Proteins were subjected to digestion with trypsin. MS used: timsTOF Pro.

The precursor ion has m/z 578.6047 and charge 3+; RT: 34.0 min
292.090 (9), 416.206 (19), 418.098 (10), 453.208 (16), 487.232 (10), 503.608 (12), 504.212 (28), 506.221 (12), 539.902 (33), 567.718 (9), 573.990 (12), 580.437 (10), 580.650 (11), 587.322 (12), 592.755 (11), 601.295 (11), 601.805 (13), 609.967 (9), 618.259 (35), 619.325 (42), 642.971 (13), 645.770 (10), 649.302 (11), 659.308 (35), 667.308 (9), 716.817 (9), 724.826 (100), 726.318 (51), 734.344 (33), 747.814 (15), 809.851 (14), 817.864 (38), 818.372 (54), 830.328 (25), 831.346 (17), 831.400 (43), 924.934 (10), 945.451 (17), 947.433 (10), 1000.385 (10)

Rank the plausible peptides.
VWMDKENPDFGNGPK [high, 99%]

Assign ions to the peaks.
y6 (619.325), y7 (734.344), y8 (831.400), y8++ (416.206), y9 (945.451), y11++ (601.805), y12++ (659.308), y13++ (724.826), y14++ (817.864), MDKE internal (504.212), y14++ M+1 (818.372)

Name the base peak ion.
The ion observed at m/z 724.826 is y13++. It represents the last 13 residues (MDKENPDFGNGPK), charge 2+.

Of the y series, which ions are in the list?
y6, y7, y8, y9, y11, y12, y13 and y14.